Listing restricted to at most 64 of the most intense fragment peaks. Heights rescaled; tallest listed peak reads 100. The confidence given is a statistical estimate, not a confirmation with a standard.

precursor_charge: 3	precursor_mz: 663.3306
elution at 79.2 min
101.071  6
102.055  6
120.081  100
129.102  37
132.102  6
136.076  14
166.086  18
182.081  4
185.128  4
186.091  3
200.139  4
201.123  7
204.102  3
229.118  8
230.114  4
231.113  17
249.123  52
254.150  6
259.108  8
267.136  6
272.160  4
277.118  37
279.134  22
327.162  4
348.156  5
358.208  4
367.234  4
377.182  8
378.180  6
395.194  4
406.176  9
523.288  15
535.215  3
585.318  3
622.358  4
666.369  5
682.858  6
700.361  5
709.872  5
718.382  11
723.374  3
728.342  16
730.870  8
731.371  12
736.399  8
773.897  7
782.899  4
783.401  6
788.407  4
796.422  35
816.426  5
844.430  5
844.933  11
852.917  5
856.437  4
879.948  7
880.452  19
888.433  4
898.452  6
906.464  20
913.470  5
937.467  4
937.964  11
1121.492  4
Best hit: EFFEASAKDNINVKQTF
Match confidence: confident
PTMs: none; Chemical formula: C90H134N22O29; Theoretical neutral mass: 1986.9687 Da; Precursor error: +0.6 ppm; Bond coverage: 10 of 16; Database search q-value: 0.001; Order not fixed by the main ion series: E1-F2, S6-I11
Fragment ions: 120.081 (immonium F); 249.123 (a2); 277.118 (b2); 166.086 (y1); 523.288 (y4); 718.382 (y13++); 406.176 (b3-H2O); 736.399 (y6); 259.108 (b2-H2O); 377.182 (y3-H2O); 773.897 (y14-H2O++); 267.136 (y2); 102.055 (a1); 783.401 (y14++ iso1); 682.858 (y12++); 101.071 (immonium Q); 852.917 (b15-NH3++); 348.156 (internal FEA); 709.872 (y13-NH3++); 358.208 (internal KQT); 1121.492 (b10-H2O); 622.358 (y5); 395.194 (y3); 782.899 (y14++); 230.114 (internal QT); 200.139 (internal AK); 856.437 (y15++); 535.215 (b4-H2O)

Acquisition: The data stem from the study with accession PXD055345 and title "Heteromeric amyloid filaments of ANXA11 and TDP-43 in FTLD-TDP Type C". Sample: Homo sapiens. Recorded for this sample: material: prefrontal cortex, sarkosyl-insoluble filament extract; clinical group: FTLD-TDP type C; extract: sarkosyl-insoluble, chymotrypsin digest; fraction: 3. The proteins underwent chymotrypsin digestion. MS instrument: Q Exactive Plus | fragmentation: HCD.